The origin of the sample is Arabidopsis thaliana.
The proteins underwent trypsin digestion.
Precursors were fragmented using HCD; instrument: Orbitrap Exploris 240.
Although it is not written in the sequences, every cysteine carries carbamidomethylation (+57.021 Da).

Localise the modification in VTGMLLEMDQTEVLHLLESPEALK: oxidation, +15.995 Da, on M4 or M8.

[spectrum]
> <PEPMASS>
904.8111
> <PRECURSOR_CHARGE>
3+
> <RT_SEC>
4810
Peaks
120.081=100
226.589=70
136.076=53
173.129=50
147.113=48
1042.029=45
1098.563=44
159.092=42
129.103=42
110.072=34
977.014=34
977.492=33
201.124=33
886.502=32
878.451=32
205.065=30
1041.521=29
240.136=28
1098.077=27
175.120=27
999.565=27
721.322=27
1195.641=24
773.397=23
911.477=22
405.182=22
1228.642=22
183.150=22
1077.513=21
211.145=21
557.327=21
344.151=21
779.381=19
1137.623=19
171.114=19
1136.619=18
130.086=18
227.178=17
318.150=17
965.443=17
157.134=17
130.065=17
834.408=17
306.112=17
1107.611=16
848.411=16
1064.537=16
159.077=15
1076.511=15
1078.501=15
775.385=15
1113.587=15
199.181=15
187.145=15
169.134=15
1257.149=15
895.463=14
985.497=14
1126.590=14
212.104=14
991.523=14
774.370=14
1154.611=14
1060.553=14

The location is M4: VTGM(ox)LLEMDQTEVLHLLESPEALK. The signal assigned to y17++ at 977.014, y18++ at 1041.521 and y19++ at 1098.077 is compatible with M4 and not with M8.

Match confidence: firm
Fragment annotation: 110.072 [H immonium], 129.103 [y1-H2O], 130.086 [y1-NH3], 147.113 [y1], 173.129 [a2], 201.124 [b2], 240.136 [b3-H2O], 306.112 [int TGM(ox)], 318.150 [int GM(ox)L], 405.182 [b4], 557.327 [y5], 773.397 [y7], 848.411 [b15-H2O++], 886.502 [y8], 911.477 [y16++], 977.014 [y17++], 999.565 [y9], 1041.521 [y18++], 1042.029 [y18++ 13C], 1098.077 [y19++], 1136.619 [y10], 1137.623 [y10 13C], 1154.611 [y20++]